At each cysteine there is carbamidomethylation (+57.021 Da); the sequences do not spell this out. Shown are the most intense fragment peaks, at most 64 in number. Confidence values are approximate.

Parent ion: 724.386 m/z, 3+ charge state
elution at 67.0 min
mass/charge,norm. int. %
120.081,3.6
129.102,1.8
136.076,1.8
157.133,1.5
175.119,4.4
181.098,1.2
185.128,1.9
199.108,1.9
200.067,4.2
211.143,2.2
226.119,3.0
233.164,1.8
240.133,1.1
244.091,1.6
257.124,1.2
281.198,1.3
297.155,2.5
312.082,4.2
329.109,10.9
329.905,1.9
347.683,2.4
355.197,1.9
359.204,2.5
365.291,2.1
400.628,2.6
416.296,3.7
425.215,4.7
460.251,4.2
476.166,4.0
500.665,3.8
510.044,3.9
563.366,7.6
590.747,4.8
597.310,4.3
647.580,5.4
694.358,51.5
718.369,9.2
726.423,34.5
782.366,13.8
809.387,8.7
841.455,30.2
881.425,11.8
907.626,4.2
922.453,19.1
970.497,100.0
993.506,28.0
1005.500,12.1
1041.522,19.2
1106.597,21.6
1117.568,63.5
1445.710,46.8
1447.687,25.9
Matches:
1. ALPAGAGALEDVIAIDPHTPSR (90%)
Molecular formula: C95H155N27O31 | Monoisotopic mass: 2170.1382 Da | Share of listed intensity explained: 23% | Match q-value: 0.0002 | Protein: Uncharacterized protein (CHLRE_03g167250v5, A0A2K3DWU0) | Protein positions: 205-226 | Taxon: Chlamydomonas reinhardtii | Stretches of unproven order: A1-L2, P3-V12, A14-I15, P20-S21
Assigned peaks: y1 175.119, y3 359.204, y4 460.251, y5 597.310, y6 694.358, y6++ 347.683, y7 809.387, y9 993.506, y10 1106.597, b2 185.128, a2 157.133, int(PAG) 226.119, int(AGAG) 257.124, int(PAGA) 297.155, int(PAGAGA) 425.215

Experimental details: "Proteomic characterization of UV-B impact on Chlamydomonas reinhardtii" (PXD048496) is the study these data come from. The sample under study is from Chlamydomonas reinhardtii. Sample details: material: cells, membrane-enriched pellet; treatment: control (UV-B blocked); time: 16 h; medium: High Salt Medium. Protein digestion was performed with trypsin. MS/MS acquired on Q Exactive HF.